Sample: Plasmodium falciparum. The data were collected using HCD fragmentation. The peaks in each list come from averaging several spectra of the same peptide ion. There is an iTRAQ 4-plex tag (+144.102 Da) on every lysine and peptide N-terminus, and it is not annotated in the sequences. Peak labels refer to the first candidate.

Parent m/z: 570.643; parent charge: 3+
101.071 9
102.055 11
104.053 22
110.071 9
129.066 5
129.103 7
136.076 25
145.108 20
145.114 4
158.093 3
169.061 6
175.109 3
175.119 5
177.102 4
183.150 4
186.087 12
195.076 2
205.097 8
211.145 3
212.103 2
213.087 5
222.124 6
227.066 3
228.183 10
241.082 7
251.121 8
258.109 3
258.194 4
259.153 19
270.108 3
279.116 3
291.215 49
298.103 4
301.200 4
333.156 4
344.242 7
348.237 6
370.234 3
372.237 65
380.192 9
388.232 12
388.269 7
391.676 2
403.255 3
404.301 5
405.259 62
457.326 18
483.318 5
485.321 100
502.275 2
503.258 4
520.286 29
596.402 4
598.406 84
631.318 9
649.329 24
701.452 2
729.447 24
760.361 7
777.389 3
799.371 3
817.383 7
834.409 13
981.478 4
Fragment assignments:
y1 +K 291.215
y2 +N 405.259
y3 +D 520.286
y4 +E 649.329
y5 +Q 777.389
y6 +G 834.409
y7 +F 981.478
b1 +N 259.153
b2 +L 372.237
b3 +I 485.321
b4 +I 598.406
b5 +M 729.447
y2-NH3 388.232
y3-H2O 502.275
y3-NH3 503.258
y4-H2O 631.318
y5-NH3 760.361
y5-H2O²⁺ 380.192
y6-NH3 817.383
a2 344.242
a3 457.326
a5 701.452
internal GQ-CO 158.093
internal FG-CO 177.102
internal GQ 186.087
internal FG 205.097
internal MF-CO 251.121
internal QE 258.109
internal MF 279.116
internal FGQ 333.156
imm(Q) 101.071
imm(E) 102.055
imm(M) 104.053
cleaved tag 145.108
Putative IDs:
#1 NLIIMFGQEDNK	99%
Mods: only the fixed ones; Elemental formula: C70[13C]6H124N18[15N]2O22S; Theoretical neutral mass: 1708.9062 Da; Intensity explained: 81%; Cleavages seen: 11 of 11; Residues whose order the peaks leave open: none